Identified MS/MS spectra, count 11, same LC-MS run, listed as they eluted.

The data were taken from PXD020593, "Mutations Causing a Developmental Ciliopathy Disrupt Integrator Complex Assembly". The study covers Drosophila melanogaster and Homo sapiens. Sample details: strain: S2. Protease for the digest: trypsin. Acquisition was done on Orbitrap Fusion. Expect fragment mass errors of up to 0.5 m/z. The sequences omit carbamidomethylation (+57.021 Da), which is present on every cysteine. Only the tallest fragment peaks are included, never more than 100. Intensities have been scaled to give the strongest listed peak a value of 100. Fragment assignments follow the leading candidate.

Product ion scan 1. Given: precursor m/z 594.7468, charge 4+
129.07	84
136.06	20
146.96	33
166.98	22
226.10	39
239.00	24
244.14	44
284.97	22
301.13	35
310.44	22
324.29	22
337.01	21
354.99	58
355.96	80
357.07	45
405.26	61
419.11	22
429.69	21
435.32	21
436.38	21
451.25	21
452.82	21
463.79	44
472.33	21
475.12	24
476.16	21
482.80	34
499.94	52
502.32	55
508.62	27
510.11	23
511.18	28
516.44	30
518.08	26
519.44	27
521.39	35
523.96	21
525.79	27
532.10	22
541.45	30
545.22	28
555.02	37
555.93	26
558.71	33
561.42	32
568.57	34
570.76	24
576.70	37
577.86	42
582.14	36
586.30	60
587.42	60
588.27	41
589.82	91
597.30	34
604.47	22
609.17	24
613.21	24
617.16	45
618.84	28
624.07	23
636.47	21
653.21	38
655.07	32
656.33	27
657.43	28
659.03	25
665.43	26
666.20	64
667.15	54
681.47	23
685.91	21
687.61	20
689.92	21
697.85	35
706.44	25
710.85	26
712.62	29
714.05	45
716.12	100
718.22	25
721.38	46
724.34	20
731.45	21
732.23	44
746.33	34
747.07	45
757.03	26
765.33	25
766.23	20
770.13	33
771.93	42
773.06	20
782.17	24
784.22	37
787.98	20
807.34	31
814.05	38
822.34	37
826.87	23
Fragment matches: 146.96 (y1), 244.14 (y2), 472.33 (b4), 518.08 (y4), 586.30 (y10++), 666.20 (y11++), 732.23 (y12++)
Candidate: VSREEDPTMCDEGNTHNCPK
Assignment confidence: 0.99
Could also be: none in contention
Theoretical neutral mass: 2374.9576 Da | Intensity explained: 9% | Bonds covered: 7 of 19

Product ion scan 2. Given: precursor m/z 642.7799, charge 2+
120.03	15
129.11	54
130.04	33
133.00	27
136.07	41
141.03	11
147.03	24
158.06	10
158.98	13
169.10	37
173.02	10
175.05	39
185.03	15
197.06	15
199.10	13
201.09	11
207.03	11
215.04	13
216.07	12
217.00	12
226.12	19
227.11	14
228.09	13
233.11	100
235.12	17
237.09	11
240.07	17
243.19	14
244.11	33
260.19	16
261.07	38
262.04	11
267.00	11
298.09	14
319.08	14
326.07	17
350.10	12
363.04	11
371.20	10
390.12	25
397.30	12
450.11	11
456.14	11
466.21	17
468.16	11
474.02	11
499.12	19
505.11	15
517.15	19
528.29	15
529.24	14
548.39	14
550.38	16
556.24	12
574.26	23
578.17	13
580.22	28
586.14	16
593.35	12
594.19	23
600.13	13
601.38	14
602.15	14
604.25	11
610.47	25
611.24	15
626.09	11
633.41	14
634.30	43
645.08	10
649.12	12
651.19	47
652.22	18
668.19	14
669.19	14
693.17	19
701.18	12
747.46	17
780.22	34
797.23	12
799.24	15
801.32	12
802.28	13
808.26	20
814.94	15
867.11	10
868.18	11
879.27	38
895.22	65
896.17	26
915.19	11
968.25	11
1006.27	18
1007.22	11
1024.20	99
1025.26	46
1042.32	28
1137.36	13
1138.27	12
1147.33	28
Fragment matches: 158.06 (y1-NH3), 175.05 (y1), 215.04 (y2-NH3), 233.11 (a2), 243.19 (b2-H2O), 261.07 (b2), 319.08 (y3), 390.12 (b3), 466.21 (y4), 505.11 (b4), 580.22 (y5), 651.19 (y6), 652.22 (y6 isotope), 780.22 (y7), 801.32 (b7-H2O), 802.28 (b7-NH3), 895.22 (y8), 896.17 (y8 isotope), 1024.20 (y9), 1025.26 (y9 isotope), 1137.36 (y10)
Candidate: M[+15.9949]LEDEANFSGR
Assignment confidence: 0.99
Could also be: none in contention
Theoretical neutral mass: 1283.5452 Da | Intensity explained: 34% | Bonds covered: 9 of 10

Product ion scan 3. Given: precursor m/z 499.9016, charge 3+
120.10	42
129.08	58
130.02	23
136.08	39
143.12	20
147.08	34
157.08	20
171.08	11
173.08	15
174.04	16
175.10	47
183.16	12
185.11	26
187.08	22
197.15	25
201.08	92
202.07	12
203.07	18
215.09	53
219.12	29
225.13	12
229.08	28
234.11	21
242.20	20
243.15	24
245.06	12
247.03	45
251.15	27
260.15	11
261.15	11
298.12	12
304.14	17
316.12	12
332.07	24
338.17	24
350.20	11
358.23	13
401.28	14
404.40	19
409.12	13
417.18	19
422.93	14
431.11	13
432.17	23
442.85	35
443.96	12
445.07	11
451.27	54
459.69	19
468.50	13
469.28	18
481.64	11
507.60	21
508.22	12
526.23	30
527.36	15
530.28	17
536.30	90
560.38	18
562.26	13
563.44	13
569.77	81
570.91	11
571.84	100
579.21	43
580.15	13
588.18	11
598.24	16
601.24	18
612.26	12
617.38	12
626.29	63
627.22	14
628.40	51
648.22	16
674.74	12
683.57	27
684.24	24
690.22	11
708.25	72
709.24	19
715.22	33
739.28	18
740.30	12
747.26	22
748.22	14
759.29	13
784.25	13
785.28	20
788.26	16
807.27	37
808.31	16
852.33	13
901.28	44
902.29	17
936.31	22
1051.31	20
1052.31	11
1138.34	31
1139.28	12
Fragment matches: 120.10 (Imm-F), 175.10 (y1), 247.03 (b2), 304.14 (y2), 332.07 (a3), 404.40 (y6++), 432.17 (y3), 451.27 (b8-H2O++), 526.23 (y8++), 562.26 (b5 or y4-NH3), 569.77 (y9++), 579.21 (y4), 580.15 (y4 isotope), 626.29 (y10++), 690.22 (y5-H2O), 708.25 (y5), 709.24 (y5 isotope), 807.27 (y6), 808.31 (y6 isotope), 936.31 (y7), 1051.31 (y8), 1052.31 (y8 isotope), 1138.34 (y9), 1139.28 (y9 isotope)
Candidate: MDLSDEVEFKER
Assignment confidence: 0.99
Could also be: none in contention
Theoretical neutral mass: 1496.6817 Da | Intensity explained: 31% | Bonds covered: 10 of 11

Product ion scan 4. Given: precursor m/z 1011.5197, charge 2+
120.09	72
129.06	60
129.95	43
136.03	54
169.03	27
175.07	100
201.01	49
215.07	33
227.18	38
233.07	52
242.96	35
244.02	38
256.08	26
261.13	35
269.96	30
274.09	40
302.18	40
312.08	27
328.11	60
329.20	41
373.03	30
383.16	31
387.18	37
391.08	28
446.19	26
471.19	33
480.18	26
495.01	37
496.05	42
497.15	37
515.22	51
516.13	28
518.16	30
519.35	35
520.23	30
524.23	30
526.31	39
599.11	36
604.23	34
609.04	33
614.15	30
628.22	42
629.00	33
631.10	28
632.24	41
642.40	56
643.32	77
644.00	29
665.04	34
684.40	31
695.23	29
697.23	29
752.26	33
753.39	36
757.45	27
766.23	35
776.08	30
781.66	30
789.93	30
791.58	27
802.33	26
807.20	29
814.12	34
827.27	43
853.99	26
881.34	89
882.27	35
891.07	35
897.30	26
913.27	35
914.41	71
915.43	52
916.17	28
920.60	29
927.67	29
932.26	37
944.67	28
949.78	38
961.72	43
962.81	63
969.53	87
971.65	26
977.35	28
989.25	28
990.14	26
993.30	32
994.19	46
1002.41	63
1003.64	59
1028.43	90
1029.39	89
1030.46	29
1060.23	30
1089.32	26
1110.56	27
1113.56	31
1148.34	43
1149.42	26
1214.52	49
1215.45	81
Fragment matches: 136.03 (Imm-Y), 175.07 (y1), 201.01 (b2), 256.08 (y2-H2O), 274.09 (y2 or a3), 302.18 (b3), 387.18 (y3), 515.22 (y4), 628.22 (y5), 695.23 (b6), 827.27 (y7), 914.41 (y8), 915.43 (y8 isotope), 1002.41 (precursor-H2O++), 1028.43 (y9), 1214.52 (y10)
Candidate: SLTYDDLWNSAQLQLVR
Assignment confidence: 0.99
Could also be: none in contention
Theoretical neutral mass: 2021.0218 Da | Intensity explained: 21% | Bonds covered: 11 of 16

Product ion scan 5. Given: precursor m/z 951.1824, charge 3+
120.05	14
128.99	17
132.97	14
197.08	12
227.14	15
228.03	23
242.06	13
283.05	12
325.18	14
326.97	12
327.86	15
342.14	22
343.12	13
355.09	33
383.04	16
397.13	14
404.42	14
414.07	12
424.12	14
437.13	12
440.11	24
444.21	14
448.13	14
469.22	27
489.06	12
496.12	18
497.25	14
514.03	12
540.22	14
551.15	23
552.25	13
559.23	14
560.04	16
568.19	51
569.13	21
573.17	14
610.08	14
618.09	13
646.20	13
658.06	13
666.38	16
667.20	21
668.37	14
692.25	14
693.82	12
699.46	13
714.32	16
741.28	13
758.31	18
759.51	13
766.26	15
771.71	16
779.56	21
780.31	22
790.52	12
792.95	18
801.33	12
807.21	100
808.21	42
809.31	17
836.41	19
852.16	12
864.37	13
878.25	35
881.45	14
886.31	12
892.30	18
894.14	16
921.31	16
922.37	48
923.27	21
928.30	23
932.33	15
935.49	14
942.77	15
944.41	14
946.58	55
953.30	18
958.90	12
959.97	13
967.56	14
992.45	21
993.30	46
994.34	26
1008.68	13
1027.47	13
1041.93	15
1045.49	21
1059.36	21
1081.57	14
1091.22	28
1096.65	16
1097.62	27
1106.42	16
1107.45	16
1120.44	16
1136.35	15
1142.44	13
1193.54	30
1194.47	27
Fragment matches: 227.14 (b2), 355.09 (b3), 448.13 (y3), 469.22 (b4), 568.19 (b5), 569.13 (b5 isotope), 692.25 (y5-H2O), 780.31 (b15++), 807.21 (y6), 808.21 (y6 isotope), 922.37 (y7), 923.27 (y7 isotope), 992.45 (b9), 993.30 (y8), 994.34 (y8 isotope), 1106.42 (y9), 1142.44 (y21++), 1193.54 (y10), 1194.47 (y10 isotope)
Candidate: LIQNVPIDVGSPVVQVSIADPYVCLR
Assignment confidence: 0.90
Could also be: none in contention
Theoretical neutral mass: 2850.5314 Da | Intensity explained: 31% | Bonds covered: 12 of 25

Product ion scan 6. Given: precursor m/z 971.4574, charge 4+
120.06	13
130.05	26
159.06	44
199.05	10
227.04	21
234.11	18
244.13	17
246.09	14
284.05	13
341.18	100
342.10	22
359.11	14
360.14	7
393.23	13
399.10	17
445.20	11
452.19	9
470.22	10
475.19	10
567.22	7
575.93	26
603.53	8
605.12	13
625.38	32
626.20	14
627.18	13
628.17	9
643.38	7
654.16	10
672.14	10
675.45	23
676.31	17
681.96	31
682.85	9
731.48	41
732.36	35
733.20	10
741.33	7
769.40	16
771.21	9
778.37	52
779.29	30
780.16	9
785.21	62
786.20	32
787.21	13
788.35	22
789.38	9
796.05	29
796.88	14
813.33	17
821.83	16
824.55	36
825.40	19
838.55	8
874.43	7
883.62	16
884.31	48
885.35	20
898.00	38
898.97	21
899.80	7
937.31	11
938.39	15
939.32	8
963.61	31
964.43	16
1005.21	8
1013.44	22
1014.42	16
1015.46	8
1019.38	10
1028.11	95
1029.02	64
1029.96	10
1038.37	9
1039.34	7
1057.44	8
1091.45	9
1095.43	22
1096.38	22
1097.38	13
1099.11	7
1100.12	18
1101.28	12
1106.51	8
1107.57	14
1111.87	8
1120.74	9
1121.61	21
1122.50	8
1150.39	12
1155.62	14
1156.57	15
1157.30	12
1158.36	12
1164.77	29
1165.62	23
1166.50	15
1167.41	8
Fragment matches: 120.06 (Imm-F), 130.05 (y1-NH3), 159.06 (Imm-W), 227.04 (y2-NH3), 244.13 (y2), 341.18 (y3), 393.23 (y7++), 452.19 (y4-H2O), 470.22 (y4), 575.93 (b10++), 625.38 (b11++), 681.96 (b12++), 731.48 (b13++), 778.37 (y15++), 785.21 (y7), 786.20 (y7 isotope), 796.05 (b14++), 813.33 (b7), 821.83 (y16++), 824.55 (b15++), 884.31 (y8), 885.35 (y8 isotope), 898.00 (b16++), 963.61 (b17++), 1013.44 (y9 or b9), 1028.11 (b18++), 1155.62 (b20-H2O++), 1164.77 (b20++)
Candidate: LRIEDADVTHVLVEGFMEWSPEGDGSEVPSMEPPK
Assignment confidence: 0.99
Could also be: none in contention
Theoretical neutral mass: 3881.8128 Da | Intensity explained: 48% | Bonds covered: 17 of 34

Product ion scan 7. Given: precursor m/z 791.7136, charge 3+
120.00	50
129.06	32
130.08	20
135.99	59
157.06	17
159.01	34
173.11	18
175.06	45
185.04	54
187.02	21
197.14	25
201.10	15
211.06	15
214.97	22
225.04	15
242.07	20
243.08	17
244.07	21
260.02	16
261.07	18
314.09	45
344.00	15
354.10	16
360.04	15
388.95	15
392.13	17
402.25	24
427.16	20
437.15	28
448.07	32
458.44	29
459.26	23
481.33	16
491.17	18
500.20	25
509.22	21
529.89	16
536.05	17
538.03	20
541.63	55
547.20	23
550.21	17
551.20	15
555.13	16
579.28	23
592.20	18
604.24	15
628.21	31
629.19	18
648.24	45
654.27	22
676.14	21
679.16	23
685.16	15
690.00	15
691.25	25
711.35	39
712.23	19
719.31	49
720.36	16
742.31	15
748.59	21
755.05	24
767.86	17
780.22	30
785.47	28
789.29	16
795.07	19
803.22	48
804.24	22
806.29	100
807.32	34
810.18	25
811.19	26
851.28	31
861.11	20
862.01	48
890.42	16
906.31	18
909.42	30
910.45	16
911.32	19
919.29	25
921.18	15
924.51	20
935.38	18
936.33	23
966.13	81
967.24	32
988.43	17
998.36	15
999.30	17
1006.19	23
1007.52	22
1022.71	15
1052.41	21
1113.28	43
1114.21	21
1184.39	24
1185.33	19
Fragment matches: 120.00 (Imm-F), 175.06 (y1), 260.02 (b2), 437.15 (y3), 550.21 (y4), 628.21 (y11++), 679.16 (y5), 803.22 (b7), 804.24 (b7 isotope), 909.42 (y7), 910.45 (y7 isotope), 966.13 (y8), 967.24 (y8 isotope), 1113.28 (y9), 1114.21 (y9 isotope), 1184.39 (y10), 1185.33 (y10 isotope)
Candidate: VCDTTLLLTTAAFGDDEIFDR
Assignment confidence: 0.99
Could also be: none in contention
Theoretical neutral mass: 2372.1206 Da | Intensity explained: 21% | Bonds covered: 11 of 20

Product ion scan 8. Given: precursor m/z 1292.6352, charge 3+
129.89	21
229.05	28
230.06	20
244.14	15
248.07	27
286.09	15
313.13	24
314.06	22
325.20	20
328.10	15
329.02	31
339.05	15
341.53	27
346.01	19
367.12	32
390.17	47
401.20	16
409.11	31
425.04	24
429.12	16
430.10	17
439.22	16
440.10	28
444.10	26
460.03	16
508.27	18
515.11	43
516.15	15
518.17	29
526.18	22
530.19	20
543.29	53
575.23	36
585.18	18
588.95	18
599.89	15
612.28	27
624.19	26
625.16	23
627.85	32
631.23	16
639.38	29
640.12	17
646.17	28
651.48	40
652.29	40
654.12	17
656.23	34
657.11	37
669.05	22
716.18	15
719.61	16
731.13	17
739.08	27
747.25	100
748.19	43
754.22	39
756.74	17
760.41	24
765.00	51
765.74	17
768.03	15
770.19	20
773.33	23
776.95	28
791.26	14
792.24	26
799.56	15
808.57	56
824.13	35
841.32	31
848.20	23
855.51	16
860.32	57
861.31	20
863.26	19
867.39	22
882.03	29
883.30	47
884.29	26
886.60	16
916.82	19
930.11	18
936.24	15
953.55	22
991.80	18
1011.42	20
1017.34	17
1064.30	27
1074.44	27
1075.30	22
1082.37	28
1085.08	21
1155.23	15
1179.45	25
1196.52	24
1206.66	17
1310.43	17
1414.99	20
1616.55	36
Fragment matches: 248.07 (y2), 390.17 (y4), 444.10 (b4), 518.17 (y6), 526.18 (b5-NH3), 543.29 (b5), 575.23 (y7), 646.17 (y8), 652.29 (y14++), 656.23 (b6), 747.25 (y9), 748.19 (y9 isotope), 765.00 (y16++), 808.57 (y17++), 860.32 (y10), 861.31 (y10 isotope), 883.30 (b8), 884.29 (b8 isotope), 1011.42 (b9), 1074.44 (y12), 1075.30 (y12 isotope), 1196.52 (y25++)
Candidate: LTDNVINIQAISDSSDEGLGSMSPEPMTLLTAGGAAATK
Assignment confidence: 0.99
Could also be: none in contention
Theoretical neutral mass: 3874.8816 Da | Intensity explained: 33% | Bonds covered: 17 of 38

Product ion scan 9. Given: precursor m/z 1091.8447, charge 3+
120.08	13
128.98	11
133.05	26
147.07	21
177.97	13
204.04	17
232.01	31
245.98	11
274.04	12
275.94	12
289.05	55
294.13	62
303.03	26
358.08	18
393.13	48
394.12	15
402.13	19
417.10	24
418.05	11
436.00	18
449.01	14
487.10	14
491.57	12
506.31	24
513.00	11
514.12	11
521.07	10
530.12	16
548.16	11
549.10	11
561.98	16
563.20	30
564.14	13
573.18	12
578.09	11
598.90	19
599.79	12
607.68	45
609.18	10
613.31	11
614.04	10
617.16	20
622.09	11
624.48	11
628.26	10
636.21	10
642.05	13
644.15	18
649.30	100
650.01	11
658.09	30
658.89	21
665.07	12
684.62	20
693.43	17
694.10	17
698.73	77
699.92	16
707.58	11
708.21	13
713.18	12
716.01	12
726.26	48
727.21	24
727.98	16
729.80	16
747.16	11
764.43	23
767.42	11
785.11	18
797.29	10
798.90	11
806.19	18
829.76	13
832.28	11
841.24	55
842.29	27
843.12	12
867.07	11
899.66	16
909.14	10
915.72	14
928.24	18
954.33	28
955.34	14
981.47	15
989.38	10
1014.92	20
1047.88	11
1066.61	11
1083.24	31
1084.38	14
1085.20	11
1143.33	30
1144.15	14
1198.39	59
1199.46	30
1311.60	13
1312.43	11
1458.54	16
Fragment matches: 120.08 (Imm-F), 128.98 (y1-H2O), 147.07 (y1), 204.04 (a2), 232.01 (b2), 294.13 (y2), 303.03 (b3), 393.13 (y3), 394.12 (y3 isotope), 417.10 (b4), 506.31 (y4), 530.12 (b5), 563.20 (y5), 564.14 (y5 isotope), 607.68 (b11++), 658.09 (b12++), 708.21 (y6-H2O or b13++), 726.26 (y6), 727.21 (y6 isotope), 747.16 (b7), 764.43 (b14++), 841.24 (y7), 842.29 (y7 isotope), 954.33 (y8), 955.34 (y8 isotope), 1083.24 (y9), 1084.38 (y9 isotope), 1143.33 (b10), 1144.15 (b10 isotope), 1198.39 (y10), 1199.46 (y10 isotope), 1311.60 (y11), 1312.43 (y11 isotope), 1458.54 (y12)
Candidate: CAANLGCHMQATVLCQFLDEIDYGIVFK
Assignment confidence: 0.99
Could also be: none in contention
Theoretical neutral mass: 3272.5127 Da | Intensity explained: 45% | Bonds covered: 21 of 27

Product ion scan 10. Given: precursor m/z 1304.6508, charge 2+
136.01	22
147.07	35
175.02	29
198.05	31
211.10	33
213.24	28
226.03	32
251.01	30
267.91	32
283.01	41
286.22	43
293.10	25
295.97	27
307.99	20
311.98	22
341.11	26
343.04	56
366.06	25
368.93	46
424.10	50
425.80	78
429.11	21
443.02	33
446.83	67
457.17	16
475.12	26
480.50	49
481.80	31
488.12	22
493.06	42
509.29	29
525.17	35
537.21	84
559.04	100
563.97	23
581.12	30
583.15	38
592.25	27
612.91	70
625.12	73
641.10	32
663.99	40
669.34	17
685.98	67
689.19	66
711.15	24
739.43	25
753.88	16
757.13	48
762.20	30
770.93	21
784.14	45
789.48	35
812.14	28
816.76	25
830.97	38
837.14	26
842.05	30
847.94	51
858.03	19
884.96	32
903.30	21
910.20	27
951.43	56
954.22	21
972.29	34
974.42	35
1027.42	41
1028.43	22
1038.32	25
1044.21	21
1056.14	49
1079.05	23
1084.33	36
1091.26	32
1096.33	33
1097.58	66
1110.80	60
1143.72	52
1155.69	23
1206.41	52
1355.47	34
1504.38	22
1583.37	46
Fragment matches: 175.02 (y1), 311.98 (y2), 366.06 (b3), 669.34 (y6), 689.19 (b7-NH3), 816.76 (y17++), 837.14 (y8), 1038.32 (y10), 1206.41 (y12)
Candidate: HNNGGLLVTAATPGVAPNSAPGDANHR
Assignment confidence: 0.90
Could also be: none in contention
Theoretical neutral mass: 2607.2902 Da | Intensity explained: 9% | Bonds covered: 8 of 26

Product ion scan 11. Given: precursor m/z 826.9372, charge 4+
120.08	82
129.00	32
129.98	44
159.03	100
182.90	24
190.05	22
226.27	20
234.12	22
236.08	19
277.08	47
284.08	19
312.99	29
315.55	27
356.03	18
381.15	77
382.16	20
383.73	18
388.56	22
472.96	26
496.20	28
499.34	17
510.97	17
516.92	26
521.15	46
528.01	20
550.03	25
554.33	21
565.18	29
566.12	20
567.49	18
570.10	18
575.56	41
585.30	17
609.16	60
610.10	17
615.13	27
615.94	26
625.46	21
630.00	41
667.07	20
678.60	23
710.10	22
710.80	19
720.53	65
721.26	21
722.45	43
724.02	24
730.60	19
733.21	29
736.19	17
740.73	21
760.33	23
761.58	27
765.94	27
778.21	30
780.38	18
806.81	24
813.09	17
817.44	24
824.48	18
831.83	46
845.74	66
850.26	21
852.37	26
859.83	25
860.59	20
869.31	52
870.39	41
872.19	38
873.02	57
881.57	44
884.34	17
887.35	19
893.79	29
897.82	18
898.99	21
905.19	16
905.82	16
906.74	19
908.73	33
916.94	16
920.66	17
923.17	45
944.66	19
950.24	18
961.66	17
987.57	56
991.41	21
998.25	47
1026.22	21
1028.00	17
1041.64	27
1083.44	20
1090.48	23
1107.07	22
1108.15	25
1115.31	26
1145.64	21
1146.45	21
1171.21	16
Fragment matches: 120.08 (Imm-F), 129.00 (y1-H2O), 159.03 (Imm-W), 190.05 (b1), 277.08 (a2), 284.08 (y2), 381.15 (y3), 382.16 (y3 isotope), 496.20 (y4), 516.92 (b4), 609.16 (y5), 610.10 (y5 isotope), 630.00 (b5), 722.45 (y6), 869.31 (y7), 881.57 (b16++), 887.35 (y14++), 923.17 (y15++), 987.57 (b18++), 998.25 (y8)
Candidate: [+42.0106]-M[+15.9949]DDPLKPKPVPLAAETVLWFEFLLDPHK
Assignment confidence: 0.99
Could also be: none in contention
Theoretical neutral mass: 3303.7254 Da | Intensity explained: 31% | Bonds covered: 14 of 27